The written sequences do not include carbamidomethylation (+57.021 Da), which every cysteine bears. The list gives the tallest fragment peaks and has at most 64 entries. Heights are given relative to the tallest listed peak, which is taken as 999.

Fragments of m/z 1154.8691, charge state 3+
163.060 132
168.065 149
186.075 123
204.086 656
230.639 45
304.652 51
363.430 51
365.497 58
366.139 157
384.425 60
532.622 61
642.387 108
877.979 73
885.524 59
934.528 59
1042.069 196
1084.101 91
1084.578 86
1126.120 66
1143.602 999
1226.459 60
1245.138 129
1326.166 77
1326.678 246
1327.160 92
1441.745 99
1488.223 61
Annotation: 168.065 = oxonium HexNAc-2H2O; 186.075 = oxonium HexNAc-H2O; 204.086 = oxonium HexNAc; 366.139 = oxonium HexHexNAc; 642.387 = b(6); 877.979 = y(16)(2+); 934.528 = y(17)(2+); 1042.069 = Y0(2+); 1084.578 = b(10); 1143.602 = Y1(2+); 1245.138 = Y2(2+); 1326.166 = Y3(2+); 1326.678 = Y3(2+) 13C; 1441.745 = b(13); 1488.223 = Y5(2+)
Suggested sequence: TN[Glycan:HexNAc2Hex6]ITLVCKPGDLESAPVLR with an M+1 precursor [fairly high, 90%]
Modified residues: an N-glycan of composition HexNAc2Hex6 on N2
Theoretical neutral mass: 3460.5900 Da
Backbone bonds with an ion: 5 of 18
Residues whose order the peaks leave open: T1-N2, T4-V6, C7-G10, D11-E13, S14-R19

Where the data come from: Organism of origin: Homo sapiens. Conditions of this sample: material: retinal pigment epithelium, organelle-enriched fraction; clinical group: early AMD (Minnesota Grading System stage 2). Enzyme: trypsin. Instrument for these spectra: Orbitrap Fusion Lumos.